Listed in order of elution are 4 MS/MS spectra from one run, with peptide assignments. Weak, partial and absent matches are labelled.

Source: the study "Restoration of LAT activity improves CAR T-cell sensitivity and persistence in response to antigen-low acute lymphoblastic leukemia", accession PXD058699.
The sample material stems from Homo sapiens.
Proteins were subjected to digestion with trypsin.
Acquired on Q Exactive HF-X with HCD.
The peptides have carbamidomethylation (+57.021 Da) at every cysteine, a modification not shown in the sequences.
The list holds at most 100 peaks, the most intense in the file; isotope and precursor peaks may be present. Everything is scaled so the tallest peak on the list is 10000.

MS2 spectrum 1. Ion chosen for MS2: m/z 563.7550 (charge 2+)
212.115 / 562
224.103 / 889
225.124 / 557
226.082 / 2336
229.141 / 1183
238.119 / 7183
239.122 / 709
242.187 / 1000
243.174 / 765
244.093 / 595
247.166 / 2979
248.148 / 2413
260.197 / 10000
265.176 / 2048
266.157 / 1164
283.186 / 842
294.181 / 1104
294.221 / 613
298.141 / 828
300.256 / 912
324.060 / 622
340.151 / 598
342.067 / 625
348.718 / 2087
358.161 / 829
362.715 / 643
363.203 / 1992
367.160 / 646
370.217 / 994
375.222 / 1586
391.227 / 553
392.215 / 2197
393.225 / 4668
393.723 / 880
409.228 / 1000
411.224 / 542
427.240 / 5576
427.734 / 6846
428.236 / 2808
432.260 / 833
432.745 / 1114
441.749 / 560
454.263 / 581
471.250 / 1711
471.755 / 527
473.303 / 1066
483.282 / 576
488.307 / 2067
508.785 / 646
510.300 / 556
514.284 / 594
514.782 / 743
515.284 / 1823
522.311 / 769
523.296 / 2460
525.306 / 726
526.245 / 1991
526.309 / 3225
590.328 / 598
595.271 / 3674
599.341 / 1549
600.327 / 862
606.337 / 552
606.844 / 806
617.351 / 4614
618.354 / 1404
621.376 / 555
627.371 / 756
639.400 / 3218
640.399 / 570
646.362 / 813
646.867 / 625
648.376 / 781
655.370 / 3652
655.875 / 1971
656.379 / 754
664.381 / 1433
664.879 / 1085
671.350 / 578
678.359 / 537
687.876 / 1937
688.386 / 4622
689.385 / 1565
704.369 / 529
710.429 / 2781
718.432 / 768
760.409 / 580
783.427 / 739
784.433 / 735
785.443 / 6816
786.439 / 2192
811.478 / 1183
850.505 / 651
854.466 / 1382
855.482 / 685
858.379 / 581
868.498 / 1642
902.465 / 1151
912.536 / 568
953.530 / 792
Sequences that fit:
* SSS(ph)PAELDLK (confidence 95%)
Modifications: phosphorylation on S3
Assignments: y2 = 260.197, y3 = 375.222, y4 = 488.307, y5 = 617.351, y6 = 688.386, y7 = 785.443, y7 2+ = 393.225, b3 = 342.067, y2-H2O = 242.187, y2-NH3 = 243.174, y5-H2O = 599.341, y5-NH3 = 600.327, y6-NH3 = 671.350, y8-H3PO4 = 854.466, y8-H3PO4 2+ = 427.734, y9-H3PO4 2+ = 471.250, b3-H3PO4 = 244.093, b3-H2O = 324.060, internal-PAE = 298.141, internal-ELD-H2O = 340.151, internal-ELD = 358.161, internal-PAEL = 411.224, y7 2+ iso1 = 393.723, y8-H3PO4 2+ iso1 = 428.236, y9-H3PO4 2+ iso1 = 471.755, y5 iso1 = 618.354, y6 iso1 = 689.385, y7 iso1 = 786.439

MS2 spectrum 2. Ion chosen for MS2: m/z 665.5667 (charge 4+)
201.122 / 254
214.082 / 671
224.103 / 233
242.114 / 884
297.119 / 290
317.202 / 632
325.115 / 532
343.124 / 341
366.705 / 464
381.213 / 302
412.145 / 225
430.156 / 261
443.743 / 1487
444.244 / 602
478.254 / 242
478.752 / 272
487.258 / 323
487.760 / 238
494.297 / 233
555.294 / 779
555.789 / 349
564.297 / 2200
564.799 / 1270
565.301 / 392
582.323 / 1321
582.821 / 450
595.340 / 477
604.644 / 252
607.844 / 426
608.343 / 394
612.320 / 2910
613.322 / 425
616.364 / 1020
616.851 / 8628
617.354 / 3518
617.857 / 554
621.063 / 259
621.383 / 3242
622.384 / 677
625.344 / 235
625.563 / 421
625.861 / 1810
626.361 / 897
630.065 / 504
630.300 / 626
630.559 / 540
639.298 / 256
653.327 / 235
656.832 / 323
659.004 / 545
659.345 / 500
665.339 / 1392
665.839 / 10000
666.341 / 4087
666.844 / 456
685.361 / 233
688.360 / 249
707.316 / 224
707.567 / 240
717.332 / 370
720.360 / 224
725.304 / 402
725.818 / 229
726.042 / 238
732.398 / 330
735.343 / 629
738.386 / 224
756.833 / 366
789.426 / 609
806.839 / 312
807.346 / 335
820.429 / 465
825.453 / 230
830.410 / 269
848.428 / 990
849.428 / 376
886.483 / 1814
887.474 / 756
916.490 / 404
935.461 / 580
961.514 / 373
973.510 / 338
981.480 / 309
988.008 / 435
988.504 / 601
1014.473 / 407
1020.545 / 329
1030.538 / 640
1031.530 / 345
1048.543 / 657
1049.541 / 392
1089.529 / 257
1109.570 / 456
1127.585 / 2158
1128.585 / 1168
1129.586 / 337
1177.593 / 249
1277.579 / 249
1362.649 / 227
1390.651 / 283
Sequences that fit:
* TSSES(ph)IYSRPGSSIPGSPGHTIYAK (confidence 30%)
* TSS(ph)ESIYSRPGSSIPGSPGHTIYAK (confidence 25%)
* TS(ph)SESIYSRPGSSIPGSPGHTIYAK (confidence 25%)
* T(ph)SSESIYSRPGSSIPGSPGHTIYAK (confidence 10%)
Assignments (top candidate): y3 = 381.213, y4 = 494.297, y5 = 595.340, y6 = 732.398, y6 2+ = 366.705, y7 = 789.426, y8 = 886.483, y8 2+ = 443.743, y9 = 973.510, y9 2+ = 487.258, y10 = 1030.538, y11 = 1127.585, y11 2+ = 564.297, y18 3+ = 604.644, y19 2+ = 988.008, y19 3+ = 659.004, y2-NH3 = 201.122, y9-H2O 2+ = 478.254, y9-NH3 2+ = 478.752, y11-H2O = 1109.570, y11-H2O 2+ = 555.294, y11-NH3 2+ = 555.789, y12-NH3 2+ = 612.320, b15-NH3 2+ = 806.839, internal-PGS-H2O = 224.103, internal-PGS = 242.114, y8 2+ iso1 = 444.244, y9 2+ iso1 = 487.760, y11 2+ iso1 = 564.799, y11 2+ iso2 = 565.301, b15-NH3 2+ iso1 = 807.346, y19 2+ iso1 = 988.504, y11 iso1 = 1128.585, y11 iso2 = 1129.586

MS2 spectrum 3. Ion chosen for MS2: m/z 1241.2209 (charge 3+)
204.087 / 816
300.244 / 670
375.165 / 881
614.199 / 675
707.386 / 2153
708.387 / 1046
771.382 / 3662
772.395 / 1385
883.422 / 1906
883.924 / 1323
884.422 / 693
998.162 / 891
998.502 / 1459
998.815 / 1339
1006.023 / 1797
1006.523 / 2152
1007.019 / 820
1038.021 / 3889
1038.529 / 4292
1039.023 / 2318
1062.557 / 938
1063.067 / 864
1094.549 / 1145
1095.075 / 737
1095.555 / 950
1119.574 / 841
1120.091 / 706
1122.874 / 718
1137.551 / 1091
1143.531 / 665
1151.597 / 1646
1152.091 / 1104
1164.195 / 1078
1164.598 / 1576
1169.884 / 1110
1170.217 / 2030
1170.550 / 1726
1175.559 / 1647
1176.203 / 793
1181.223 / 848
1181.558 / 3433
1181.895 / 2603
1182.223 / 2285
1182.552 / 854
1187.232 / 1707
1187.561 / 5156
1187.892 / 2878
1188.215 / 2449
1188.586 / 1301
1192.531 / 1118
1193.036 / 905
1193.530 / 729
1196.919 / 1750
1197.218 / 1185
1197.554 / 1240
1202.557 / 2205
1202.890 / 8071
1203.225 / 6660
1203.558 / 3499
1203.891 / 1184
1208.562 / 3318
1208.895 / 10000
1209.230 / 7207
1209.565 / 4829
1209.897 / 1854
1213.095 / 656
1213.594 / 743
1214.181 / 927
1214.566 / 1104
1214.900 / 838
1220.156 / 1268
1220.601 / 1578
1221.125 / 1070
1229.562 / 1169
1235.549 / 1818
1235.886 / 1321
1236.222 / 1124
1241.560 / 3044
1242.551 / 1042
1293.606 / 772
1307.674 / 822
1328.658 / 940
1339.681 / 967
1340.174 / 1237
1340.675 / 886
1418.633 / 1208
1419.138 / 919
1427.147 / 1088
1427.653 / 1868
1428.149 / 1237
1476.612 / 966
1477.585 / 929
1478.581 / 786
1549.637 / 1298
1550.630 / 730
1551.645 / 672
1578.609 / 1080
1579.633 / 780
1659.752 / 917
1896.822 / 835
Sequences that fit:
* EEEEDGQEGS(ph)IHNLPLVTSQRPFYDGPM(ox)PTPR (confidence 90%)
Modifications: phosphorylation on S10 and oxidation on M28
Assignments: y7 = 771.382, y11 = 1293.606, y15 2+ = 883.422, y18 2+ = 1038.021, y19 2+ = 1094.549, y20 2+ = 1151.597, b24 2+ = 1418.633, y7-CH4SO = 707.386, y18-CH4SO 2+ = 1006.023, y24-H3PO4 2+ = 1339.681, b5-H2O = 614.199, b14-H3PO4 = 1549.637, b22-H3PO4 2+ = 1214.566, b25-H3PO4 2+ = 1427.147, precursor-H3PO4 3+ = 1208.562, precursor-NH3 3+ = 1235.549, y7-CH4SO iso1 = 708.387, y15 2+ iso1 = 883.924, y15 2+ iso2 = 884.422, y18-CH4SO 2+ iso1 = 1006.523, y18-CH4SO 2+ iso2 = 1007.019, y18 2+ iso1 = 1038.529, y18 2+ iso2 = 1039.023, y20 2+ iso1 = 1152.091, precursor-H3PO4 3+ iso1 = 1208.895, precursor-H3PO4 3+ iso2 = 1209.230, precursor-H3PO4 3+ iso3 = 1209.565, precursor-NH3 3+ iso1 = 1235.886, precursor-NH3 3+ iso2 = 1236.222, y24-H3PO4 2+ iso1 = 1340.174, y24-H3PO4 2+ iso2 = 1340.675, b24 2+ iso1 = 1419.138, b25-H3PO4 2+ iso1 = 1427.653, b25-H3PO4 2+ iso2 = 1428.149, b14-H3PO4 iso1 = 1550.630, b14-H3PO4 iso2 = 1551.645

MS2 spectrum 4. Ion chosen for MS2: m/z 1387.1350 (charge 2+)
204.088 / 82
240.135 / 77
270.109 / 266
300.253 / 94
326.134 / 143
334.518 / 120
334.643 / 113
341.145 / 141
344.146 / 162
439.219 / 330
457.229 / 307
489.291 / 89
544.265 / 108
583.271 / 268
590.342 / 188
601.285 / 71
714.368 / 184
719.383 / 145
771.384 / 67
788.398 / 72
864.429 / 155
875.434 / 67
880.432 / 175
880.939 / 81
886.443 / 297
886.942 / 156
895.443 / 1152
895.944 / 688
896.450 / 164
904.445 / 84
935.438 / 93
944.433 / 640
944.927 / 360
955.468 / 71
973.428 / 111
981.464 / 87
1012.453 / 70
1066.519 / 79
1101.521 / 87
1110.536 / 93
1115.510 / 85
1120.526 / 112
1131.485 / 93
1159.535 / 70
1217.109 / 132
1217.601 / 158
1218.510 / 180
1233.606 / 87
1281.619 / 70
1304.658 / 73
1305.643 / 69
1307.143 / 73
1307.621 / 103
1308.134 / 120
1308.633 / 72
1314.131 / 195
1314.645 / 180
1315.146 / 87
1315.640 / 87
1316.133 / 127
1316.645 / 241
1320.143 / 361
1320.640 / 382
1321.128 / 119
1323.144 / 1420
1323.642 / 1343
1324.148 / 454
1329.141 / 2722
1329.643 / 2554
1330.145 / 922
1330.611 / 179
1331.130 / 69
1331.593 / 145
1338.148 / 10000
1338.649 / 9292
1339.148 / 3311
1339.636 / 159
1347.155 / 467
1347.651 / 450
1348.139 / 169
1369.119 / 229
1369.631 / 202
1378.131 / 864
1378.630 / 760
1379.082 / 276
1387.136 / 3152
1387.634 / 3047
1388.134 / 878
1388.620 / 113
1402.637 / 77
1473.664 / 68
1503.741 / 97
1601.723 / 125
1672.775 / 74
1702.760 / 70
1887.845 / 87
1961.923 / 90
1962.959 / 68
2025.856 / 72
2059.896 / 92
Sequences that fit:
* (ac)-AETLSGLGDSGAAGAAALSSASS(ph)ETGTRR (confidence 25%)
* (ac)-AETLSGLGDSGAAGAAALSSAS(ph)SETGTRR (confidence 25%)
* (ac)-AETLSGLGDSGAAGAAALSS(ph)ASSETGTRR (confidence 25%)
* (ac)-AETLSGLGDSGAAGAAALS(ph)SASSETGTRR (confidence 20%)
Assignments (top candidate): y4 = 489.291, y5 = 590.342, y6 = 719.383, y10 = 1131.485, y11 = 1218.510, y12 = 1331.593, y13 = 1402.637, y14 = 1473.664, y16 = 1601.723, y17 = 1672.775, y20 = 1887.845, y20 2+ = 944.433, y22 = 2059.896, y24 2+ = 1115.510, y28 2+ = 1330.611, b3 = 344.146, b4 = 457.229, b5 = 544.265, b6 = 601.285, b7 = 714.368, b8 = 771.384, y7-H3PO4 = 788.398, y8-H3PO4 = 875.434, y11-H3PO4 = 1120.526, y12-H3PO4 = 1233.606, y13-H3PO4 = 1304.658, y16-H3PO4 = 1503.741, y20-H3PO4 2+ = 895.443, y22-H3PO4 = 1961.923, y22-H3PO4 2+ = 981.464, y24-H3PO4 2+ = 1066.519, y27-H3PO4 2+ = 1217.109, y28-H3PO4 2+ = 1281.619, b3-H2O = 326.134, b4-H2O = 439.219, b6-H2O = 583.271, b11-H2O = 1012.453, precursor-H3PO4 2+ = 1338.148, precursor-H2O 2+ = 1378.131, precursor 2+ = 1387.136, y20-H3PO4 2+ iso1 = 895.944, y20-H3PO4 2+ iso2 = 896.450, y20 2+ iso1 = 944.927, y27-H3PO4 2+ iso1 = 1217.601, precursor-H3PO4 2+ iso1 = 1338.649, precursor-H3PO4 2+ iso2 = 1339.148, precursor-H2O 2+ iso1 = 1378.630, precursor 2+ iso1 = 1387.634, precursor 2+ iso2 = 1388.134